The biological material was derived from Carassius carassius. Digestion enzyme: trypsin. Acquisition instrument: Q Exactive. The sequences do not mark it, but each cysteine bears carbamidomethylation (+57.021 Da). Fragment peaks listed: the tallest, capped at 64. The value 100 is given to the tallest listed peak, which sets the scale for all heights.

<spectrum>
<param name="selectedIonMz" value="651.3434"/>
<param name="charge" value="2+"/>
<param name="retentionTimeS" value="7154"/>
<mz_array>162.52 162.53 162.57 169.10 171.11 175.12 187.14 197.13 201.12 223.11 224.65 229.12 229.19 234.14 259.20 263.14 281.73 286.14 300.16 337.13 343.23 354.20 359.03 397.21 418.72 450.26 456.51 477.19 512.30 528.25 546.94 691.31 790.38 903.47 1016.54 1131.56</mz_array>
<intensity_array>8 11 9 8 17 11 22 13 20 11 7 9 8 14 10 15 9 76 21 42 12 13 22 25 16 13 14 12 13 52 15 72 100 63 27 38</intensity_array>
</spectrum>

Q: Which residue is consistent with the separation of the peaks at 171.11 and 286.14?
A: For a gap of 115.03, the match is aspartate (D), with residue mass 115.03.

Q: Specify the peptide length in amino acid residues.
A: 11 residues in total.

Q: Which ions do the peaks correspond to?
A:
ion	m/z
b2	171.11
internal DL-28	201.12
internal DL	229.12
y2	234.14
internal VY	263.14
b3	286.14
internal ADL	300.16
b5	512.30
y4	528.25
y5	691.31
y6	790.38
y7	903.47
y8	1016.54
y9	1131.56

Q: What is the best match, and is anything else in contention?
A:
#1 VADLLVYM[Oxidation]FSK (confidence 99%)